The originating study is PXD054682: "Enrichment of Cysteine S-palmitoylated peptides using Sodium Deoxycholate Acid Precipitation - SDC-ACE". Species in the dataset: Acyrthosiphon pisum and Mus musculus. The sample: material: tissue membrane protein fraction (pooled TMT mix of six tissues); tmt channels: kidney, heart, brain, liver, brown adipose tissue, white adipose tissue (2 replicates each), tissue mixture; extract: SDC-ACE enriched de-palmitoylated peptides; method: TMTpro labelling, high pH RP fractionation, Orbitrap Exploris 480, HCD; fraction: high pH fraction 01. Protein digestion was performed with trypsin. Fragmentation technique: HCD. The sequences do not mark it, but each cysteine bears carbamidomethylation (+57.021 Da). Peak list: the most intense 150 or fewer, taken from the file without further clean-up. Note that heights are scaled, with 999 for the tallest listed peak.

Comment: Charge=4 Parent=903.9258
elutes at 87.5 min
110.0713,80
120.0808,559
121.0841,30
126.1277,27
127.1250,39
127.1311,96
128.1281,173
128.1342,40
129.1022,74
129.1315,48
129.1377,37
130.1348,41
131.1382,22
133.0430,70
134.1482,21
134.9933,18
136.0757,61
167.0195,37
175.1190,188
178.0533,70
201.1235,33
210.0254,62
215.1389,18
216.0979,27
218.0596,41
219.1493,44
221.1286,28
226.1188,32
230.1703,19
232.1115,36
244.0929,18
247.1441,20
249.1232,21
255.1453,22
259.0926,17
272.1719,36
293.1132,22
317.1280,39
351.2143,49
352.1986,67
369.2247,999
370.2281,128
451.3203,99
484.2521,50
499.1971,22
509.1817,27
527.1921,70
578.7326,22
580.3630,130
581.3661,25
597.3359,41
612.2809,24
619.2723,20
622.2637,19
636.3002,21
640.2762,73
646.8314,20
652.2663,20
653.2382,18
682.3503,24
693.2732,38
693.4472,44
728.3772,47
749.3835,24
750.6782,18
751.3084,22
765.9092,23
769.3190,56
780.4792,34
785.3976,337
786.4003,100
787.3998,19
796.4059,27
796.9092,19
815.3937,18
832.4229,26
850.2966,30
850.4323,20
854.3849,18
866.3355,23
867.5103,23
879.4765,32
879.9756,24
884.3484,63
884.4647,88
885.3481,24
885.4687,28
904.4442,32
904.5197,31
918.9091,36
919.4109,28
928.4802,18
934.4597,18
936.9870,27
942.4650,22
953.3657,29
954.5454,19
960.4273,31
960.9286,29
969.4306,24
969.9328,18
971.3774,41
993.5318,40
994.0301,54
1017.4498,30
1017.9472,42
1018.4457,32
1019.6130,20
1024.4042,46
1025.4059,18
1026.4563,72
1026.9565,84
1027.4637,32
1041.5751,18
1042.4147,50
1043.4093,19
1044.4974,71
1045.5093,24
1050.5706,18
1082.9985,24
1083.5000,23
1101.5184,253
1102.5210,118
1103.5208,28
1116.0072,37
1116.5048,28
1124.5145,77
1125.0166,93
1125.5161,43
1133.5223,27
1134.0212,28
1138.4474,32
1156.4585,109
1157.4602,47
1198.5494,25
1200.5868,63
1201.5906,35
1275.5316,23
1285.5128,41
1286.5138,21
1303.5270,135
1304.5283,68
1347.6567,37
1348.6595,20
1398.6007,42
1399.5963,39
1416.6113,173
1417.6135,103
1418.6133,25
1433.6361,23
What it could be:
- EEMHLEDSANFIKYETNLTFVGCVGMLDPPR - 0.99
Elemental formula: C158H242N40O51S3
Matched intensity: 75%
Cleavages seen: 27 of 30
Protein match: Sarcoplasmic/endoplasmic reticulum calcium ATPase 2 (Atp2a2, O55143)
Residues: 573-603
Neutral mass: 3611.674 Da
Peak annotations:
  175.1190 y1
  272.1719 y2
  369.2247 y3
  484.2521 y4
  597.3359 y5
  728.3772 y6
  785.3976 y7
  884.4647 y8
  1044.4974 y9
  1101.5184 y10
  1200.5868 y11
  1347.6567 y12
  259.0926 b2
  527.1921 b4
  640.2762 b5
  769.3190 b6
  884.3484 b7
  971.3774 b8
  1042.4147 b9
  1156.4585 b10
  578.7326 b10++
  1303.5270 b11
  652.2663 b11++
  1416.6113 b12
  854.3849 b14++
  918.9091 b15++
  969.4306 b16++
  1026.4563 b17++
  1082.9985 b18++
  1133.5223 b19++
  255.1453 y2-NH3
  351.2143 y3-H2O
  352.1986 y3-NH3
  509.1817 b4-H2O
  622.2637 b5-H2O
  751.3084 b6-H2O
  866.3355 b7-H2O
  953.3657 b8-H2O
  1024.4042 b9-H2O
  1138.4474 b10-H2O
  1285.5128 b11-H2O
  1398.6007 b12-H2O
  960.4273 b16-H2O++
  1017.4498 b17-H2O++
  1017.9472 b17-NH3++
  1124.5145 b19-H2O++
  1198.5494 b20-NH3++
  499.1971 a4
  612.2809 a5
  1275.5316 a11
  215.1389 int LT
  216.0979 int TN
  218.0596 int GC
  219.1493 int FV-CO
  221.1286 int TF-CO
  247.1441 int FV
  249.1232 int TF
  293.1132 int YE
  317.1280 int VGC
  110.0713 imm. H
  120.0808 imm. F
  133.0430 imm. C(cam)
  136.0757 imm. Y
  121.0841 imm. F iso1
  370.2281 y3 iso1
  786.4003 y7 iso1
  787.3998 y7 iso2
  885.3481 b7 iso1
  885.4687 y8 iso1
  919.4109 b15++ iso1
  960.9286 b16-H2O++ iso1
  969.9328 b16++ iso1
  1018.4457 b17-NH3++ iso1
  1025.4059 b9-H2O iso1
  1026.9565 b17++ iso1
  1027.4637 b17++ iso2
  1043.4093 b9 iso1
  1045.5093 y9 iso1
  1083.5000 b18++ iso1
  1102.5210 y10 iso1
  1103.5208 y10 iso2
  1125.0166 b19-H2O++ iso1
  1125.5161 b19-H2O++ iso2
  1134.0212 b19++ iso1
  1157.4602 b10 iso1
  1201.5906 y11 iso1
  1286.5138 b11-H2O iso1
  1304.5283 b11 iso1
  1348.6595 y12 iso1
  1399.5963 b12-H2O iso1
  1417.6135 b12 iso1
  1418.6133 b12 iso2